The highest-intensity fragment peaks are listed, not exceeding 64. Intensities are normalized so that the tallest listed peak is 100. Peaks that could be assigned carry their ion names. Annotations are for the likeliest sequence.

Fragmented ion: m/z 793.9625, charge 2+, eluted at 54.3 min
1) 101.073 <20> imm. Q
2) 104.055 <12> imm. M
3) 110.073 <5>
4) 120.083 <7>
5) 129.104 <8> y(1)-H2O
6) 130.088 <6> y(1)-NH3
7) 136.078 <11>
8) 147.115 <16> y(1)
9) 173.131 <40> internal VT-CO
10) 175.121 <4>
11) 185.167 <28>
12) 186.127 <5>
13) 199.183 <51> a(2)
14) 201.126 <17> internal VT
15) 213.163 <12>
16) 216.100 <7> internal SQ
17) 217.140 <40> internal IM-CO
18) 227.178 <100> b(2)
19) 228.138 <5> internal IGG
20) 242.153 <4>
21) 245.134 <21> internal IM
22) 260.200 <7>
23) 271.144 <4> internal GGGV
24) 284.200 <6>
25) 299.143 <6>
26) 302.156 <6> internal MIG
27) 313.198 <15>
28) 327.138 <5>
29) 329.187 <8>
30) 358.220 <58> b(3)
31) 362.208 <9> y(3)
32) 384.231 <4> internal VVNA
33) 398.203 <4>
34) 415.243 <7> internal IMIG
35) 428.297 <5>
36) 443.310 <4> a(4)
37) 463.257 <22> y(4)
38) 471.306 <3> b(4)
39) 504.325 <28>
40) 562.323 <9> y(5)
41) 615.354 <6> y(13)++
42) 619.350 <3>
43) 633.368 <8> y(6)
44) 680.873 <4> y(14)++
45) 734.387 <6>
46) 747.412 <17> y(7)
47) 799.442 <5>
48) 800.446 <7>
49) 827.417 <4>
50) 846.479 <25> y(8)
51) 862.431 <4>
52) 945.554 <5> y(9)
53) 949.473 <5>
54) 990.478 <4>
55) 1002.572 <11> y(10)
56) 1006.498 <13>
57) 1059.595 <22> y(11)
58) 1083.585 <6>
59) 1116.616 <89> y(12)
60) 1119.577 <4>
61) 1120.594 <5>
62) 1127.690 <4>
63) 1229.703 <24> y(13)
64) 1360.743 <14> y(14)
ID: LIMIGGGVVNAVTSQK 0.99
Modified residues: none | Precursor error: +15.3 ppm | Share of listed intensity explained: 75% | Precursor neutral mass: 1585.910 Da

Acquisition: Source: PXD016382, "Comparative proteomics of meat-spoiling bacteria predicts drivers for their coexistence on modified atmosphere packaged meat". The sample: material: bacterial cells; medium: meat simulation medium; time: exponential growth phase. Cleaved with trypsin. Recorded with HCD fragmentation (instrument: Q Exactive HF-X).